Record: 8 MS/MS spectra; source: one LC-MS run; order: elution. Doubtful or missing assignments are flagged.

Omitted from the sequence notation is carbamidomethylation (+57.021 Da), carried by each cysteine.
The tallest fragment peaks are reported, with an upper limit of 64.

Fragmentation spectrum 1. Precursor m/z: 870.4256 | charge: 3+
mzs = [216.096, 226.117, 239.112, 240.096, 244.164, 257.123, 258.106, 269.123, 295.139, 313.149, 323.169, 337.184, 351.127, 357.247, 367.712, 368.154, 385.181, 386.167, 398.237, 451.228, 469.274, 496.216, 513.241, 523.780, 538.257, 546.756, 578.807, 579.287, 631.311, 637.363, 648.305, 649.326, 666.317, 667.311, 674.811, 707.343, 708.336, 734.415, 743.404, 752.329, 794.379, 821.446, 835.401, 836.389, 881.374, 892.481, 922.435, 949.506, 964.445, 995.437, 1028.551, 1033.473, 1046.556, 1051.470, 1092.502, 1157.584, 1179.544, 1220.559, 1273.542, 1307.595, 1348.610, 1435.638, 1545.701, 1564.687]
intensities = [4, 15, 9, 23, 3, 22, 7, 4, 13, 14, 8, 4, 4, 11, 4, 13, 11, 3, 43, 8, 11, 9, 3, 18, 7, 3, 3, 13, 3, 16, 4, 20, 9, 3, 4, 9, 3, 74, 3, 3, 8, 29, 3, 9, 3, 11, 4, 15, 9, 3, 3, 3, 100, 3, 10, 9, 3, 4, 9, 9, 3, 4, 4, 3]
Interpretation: GGTPPQQQQQ(+0.98)QQQQPGASPPAAPGPK - 80%; alternatively GGTPPQQQQQQ(+0.98)QQQPGASPPAAPGPK - 10%
The doubt is over which residue is modified.
Fragment ions, assuming the first: 244.164 (y2), 398.237 (y4), 469.274 (y5), 637.363 (y7), 734.415 (y8), 367.712 (y8^2), 821.446 (y9), 892.481 (y10), 949.506 (y11), 1046.556 (y12), 523.780 (y12^2), 216.096 (b3), 313.149 (b4), 538.257 (b6), 666.317 (b7), 794.379 (b8), 922.435 (b9), 1051.470 (b10), 1179.544 (b11), 1307.595 (b12), 1435.638 (b13), 1028.551 (y12-H2O), 1157.584 (y13-NH3), 578.807 (y13-H2O^2), 835.401 (y17-H2O^2), 295.139 (b4-H2O), 648.305 (b7-H2O), 1033.473 (b10-H2O), 1545.701 (b14-H2O), 226.117 (int. PQ), 257.123 (int. QQ), 258.106 (int. QQ(+0.98)), 323.169 (int. PPQ), 337.184 (int. PPAA), 385.181 (int. QQQ), 386.167 (int. QQQ(+0.98)), 451.228 (int. PPQQ), 513.241 (int. QQQQ), 579.287 (int. PPQQQ), 707.343 (int. PPQQQQ)

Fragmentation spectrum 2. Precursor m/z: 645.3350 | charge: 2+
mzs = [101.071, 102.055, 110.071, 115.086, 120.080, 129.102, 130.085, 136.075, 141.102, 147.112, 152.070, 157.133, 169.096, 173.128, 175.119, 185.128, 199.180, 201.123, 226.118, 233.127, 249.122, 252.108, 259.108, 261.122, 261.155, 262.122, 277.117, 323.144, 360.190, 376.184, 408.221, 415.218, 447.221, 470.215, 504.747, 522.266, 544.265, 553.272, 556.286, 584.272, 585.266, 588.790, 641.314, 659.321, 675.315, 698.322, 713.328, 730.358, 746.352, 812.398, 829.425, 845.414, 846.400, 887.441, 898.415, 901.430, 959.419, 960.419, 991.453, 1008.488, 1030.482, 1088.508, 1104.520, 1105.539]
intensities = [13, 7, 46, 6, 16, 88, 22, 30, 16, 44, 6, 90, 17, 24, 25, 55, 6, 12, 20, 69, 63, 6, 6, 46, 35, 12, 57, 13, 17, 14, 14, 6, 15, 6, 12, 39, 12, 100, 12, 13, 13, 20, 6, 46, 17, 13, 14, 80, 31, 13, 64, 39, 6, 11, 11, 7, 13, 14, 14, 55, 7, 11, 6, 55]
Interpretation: IAP(+15.99)YVAHNFNK - 25%; alternatively IAPYVAH(+15.99)NFNK - 10%; alternatively another sequence or form - 65%
The doubt is over which residue is modified.
Fragment ions, assuming the first: 147.112 (y1), 261.155 (y2), 408.221 (y3), 522.266 (y4), 659.321 (y5), 730.358 (y6), 829.425 (y7), 415.218 (y7^2), 1105.539 (y9), 553.272 (y9^2), 588.790 (y10^2), 185.128 (b2), 129.102 (y1-H2O), 130.085 (y1-NH3), 713.328 (y6-NH3), 812.398 (y7-NH3), 1088.508 (y9-NH3), 157.133 (a2), 249.122 (int. P(+15.99)Y-CO), 252.108 (int. HN), 277.117 (int. P(+15.99)Y), 323.144 (int. AHN), 376.184 (int. P(+15.99)YV), 447.221 (int. AP(+15.99)YV), 470.215 (int. AHNF), 698.322 (int. P(+15.99)YVAHN), 110.071 (imm H), 120.080 (imm F), 136.075 (imm Y)

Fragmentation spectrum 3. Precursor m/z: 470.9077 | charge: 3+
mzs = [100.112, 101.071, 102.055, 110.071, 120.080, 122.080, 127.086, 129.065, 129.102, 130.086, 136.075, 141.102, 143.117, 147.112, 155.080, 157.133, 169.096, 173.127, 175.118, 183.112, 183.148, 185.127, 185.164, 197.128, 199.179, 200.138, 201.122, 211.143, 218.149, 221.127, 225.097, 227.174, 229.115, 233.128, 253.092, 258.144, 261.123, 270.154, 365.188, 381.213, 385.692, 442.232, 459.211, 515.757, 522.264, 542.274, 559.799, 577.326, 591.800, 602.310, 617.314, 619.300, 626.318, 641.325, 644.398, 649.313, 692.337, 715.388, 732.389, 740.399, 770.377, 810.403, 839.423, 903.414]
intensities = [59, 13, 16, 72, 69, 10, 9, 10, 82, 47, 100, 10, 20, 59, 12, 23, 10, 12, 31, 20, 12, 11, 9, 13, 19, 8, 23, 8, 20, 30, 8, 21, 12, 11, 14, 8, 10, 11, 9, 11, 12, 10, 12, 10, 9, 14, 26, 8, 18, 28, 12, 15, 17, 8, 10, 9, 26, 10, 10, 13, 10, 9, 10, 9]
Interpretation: no reliable match

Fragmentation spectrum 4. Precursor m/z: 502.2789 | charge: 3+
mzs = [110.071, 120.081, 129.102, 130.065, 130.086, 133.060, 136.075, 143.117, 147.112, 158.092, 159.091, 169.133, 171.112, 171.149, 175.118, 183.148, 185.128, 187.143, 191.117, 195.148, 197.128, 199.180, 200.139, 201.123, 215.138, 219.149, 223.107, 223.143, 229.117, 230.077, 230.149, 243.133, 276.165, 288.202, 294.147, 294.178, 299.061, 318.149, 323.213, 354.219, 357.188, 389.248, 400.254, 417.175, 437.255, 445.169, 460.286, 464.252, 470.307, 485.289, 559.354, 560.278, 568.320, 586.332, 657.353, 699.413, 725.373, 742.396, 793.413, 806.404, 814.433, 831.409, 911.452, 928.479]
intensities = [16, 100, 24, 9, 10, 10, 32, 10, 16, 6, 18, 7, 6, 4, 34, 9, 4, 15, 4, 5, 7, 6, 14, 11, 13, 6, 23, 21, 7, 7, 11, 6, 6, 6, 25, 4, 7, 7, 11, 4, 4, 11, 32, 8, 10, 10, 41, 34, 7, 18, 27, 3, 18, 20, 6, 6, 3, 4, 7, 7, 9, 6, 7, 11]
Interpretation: KGWLTIN(+0.98)NIGIM(+15.99)K - 85%; alternatively KGWLTINN(+0.98)IGIM(+15.99)K - 15%
The doubt is over which residue is modified.
Error: +1.9 ppm | Intensity explained: 32%
Fragment ions, assuming the first: 147.112 (y1), 294.147 (y2), 464.252 (y4), 806.404 (y7), 485.289 (b4), 586.332 (b5), 699.413 (b6), 928.479 (b8), 129.102 (y1-H2O), 130.086 (y1-NH3), 230.149 (y2-CH4SO), 400.254 (y4-CH4SO), 568.320 (b5-H2O), 911.452 (b8-NH3), 318.149 (int. GIM(+15.99)), 357.188 (int. GWL), 159.091 (imm W)

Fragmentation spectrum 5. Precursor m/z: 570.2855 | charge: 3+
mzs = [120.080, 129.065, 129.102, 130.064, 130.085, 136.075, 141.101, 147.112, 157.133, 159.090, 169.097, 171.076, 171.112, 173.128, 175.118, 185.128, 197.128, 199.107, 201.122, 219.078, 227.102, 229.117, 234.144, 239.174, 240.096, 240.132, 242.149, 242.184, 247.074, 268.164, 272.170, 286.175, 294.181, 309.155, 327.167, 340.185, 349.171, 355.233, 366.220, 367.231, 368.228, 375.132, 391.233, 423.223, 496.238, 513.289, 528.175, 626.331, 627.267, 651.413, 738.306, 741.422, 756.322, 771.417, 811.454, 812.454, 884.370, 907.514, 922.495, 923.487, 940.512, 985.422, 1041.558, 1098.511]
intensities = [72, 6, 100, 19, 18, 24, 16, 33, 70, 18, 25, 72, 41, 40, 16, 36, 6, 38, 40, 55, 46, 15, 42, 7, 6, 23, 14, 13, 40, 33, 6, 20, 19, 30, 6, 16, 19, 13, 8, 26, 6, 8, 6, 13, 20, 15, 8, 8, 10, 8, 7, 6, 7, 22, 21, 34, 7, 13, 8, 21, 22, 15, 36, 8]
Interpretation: ALTVPELTQQ(+0.98)MFDSK - 90%; alternatively ALTVPELTQ(+0.98)QMFDSK - 5%
The doubt is over which residue is modified.
Error: -2.5 ppm | Intensity explained: 37%
Fragment ions, assuming the first: 147.112 (y1), 234.144 (y2), 349.171 (y3), 496.238 (y4), 756.322 (y6), 884.370 (y7), 985.422 (y8), 1098.511 (y9), 185.128 (b2), 286.175 (b3), 129.102 (y1-H2O), 130.085 (y1-NH3), 738.306 (y6-H2O), 268.164 (b3-H2O), 367.231 (b4-H2O), 157.133 (a2), 340.185 (int. PEL), 120.080 (imm F)

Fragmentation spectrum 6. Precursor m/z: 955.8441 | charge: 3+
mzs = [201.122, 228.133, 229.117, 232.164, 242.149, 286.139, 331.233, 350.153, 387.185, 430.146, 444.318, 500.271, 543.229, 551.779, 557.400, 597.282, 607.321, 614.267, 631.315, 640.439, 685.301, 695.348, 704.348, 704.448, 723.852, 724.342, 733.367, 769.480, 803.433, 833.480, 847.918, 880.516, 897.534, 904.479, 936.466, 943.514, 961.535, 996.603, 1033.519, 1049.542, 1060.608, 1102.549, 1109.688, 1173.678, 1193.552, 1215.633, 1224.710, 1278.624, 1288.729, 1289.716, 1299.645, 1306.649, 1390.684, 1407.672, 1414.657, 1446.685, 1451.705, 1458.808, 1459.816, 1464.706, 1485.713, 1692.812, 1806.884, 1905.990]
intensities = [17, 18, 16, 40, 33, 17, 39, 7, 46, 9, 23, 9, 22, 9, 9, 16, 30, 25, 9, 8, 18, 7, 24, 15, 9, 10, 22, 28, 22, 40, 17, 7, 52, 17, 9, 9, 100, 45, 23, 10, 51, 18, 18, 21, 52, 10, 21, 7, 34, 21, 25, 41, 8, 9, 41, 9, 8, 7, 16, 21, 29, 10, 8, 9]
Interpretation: unidentified

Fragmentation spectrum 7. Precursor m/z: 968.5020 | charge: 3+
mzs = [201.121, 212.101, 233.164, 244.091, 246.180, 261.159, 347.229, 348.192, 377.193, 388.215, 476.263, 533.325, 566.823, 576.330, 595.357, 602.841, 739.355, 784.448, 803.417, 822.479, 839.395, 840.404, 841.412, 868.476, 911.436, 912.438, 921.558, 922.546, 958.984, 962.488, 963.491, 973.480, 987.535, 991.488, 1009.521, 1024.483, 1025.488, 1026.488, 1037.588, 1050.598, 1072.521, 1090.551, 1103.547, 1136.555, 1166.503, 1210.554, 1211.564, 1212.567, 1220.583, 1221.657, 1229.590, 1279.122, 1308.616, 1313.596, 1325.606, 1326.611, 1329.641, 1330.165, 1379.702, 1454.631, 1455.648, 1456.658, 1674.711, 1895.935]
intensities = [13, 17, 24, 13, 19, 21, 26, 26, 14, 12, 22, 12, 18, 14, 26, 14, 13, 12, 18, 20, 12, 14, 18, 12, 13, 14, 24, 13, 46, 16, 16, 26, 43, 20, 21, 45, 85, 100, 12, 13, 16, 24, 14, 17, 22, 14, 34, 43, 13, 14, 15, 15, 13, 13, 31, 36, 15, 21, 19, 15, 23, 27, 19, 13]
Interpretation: RPLIDQVVQTALSETQDPEEVSVTVK, carrying a sodium ion in place of a proton (+21.982 Da) at an undetermined site - 40%; alternatively another sequence or form - 60%
Fragment ions: 246.180 (y2), 347.229 (y3), 533.325 (y5), 987.535 (y9), 1212.567 (y22^2), 595.357 (b5), 822.479 (b7), 921.558 (b8), 958.984 (b17^2), 1136.555 (b20^2), 1229.590 (b22^2), 1279.122 (b23^2), 1329.641 (b24^2), 566.823 (b10-H2O^2), 602.841 (b11-NH3^2), 1220.583 (b22-H2O^2), 962.488 (precursor-H2O^3)

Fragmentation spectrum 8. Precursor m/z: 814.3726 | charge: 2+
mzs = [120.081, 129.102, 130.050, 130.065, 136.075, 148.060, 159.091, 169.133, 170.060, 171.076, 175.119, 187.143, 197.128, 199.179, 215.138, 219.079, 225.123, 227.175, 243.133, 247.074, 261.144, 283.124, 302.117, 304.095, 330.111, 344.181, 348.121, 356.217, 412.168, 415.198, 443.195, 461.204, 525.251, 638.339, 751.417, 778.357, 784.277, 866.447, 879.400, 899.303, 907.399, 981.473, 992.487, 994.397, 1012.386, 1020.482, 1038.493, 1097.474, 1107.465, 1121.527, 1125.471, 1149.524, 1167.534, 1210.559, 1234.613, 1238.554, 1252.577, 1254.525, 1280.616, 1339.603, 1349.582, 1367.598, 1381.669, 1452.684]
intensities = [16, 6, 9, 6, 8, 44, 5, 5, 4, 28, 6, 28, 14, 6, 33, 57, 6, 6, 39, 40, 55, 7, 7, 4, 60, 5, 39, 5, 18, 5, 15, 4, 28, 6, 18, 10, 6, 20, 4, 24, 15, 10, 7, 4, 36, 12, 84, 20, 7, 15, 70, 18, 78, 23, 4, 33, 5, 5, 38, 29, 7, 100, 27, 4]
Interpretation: DMTLEGDDLILEIE + a sodium ion in place of a proton (+21.982 Da) (site open) - 90%
Fragment ions: 148.060 (y1), 261.144 (y2), 981.473 (y8), 1038.493 (y9), 1167.534 (y10), 1280.616 (y11), 1381.669 (y12), 247.074 (b2), 348.121 (b3), 461.204 (b4), 784.277 (b7), 899.303 (b8), 1012.386 (b9), 1125.471 (b10), 1238.554 (b11), 1367.598 (b12), 130.050 (y1-H2O), 243.133 (y2-H2O), 1020.482 (y9-H2O), 1149.524 (y10-H2O), 330.111 (b3-H2O), 443.195 (b4-H2O), 1107.465 (b10-H2O), 1349.582 (b12-H2O), 219.079 (a2), 1097.474 (a10), 1210.559 (a11), 1339.603 (a12), 187.143 (int. TL-CO), 197.128 (int. TL-H2O), 199.179 (int. LI-CO), 215.138 (int. TL), 227.175 (int. LI), 344.181 (int. TLE), 356.217 (int. ILE)

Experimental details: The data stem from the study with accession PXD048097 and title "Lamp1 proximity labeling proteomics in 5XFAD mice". Species of origin: Mus musculus. Conditions of this sample: treatment: proximity labeling with Lamp1 bait. Digestion of the proteins employed trypsin. MS/MS on Q Exactive, fragmentation by HCD.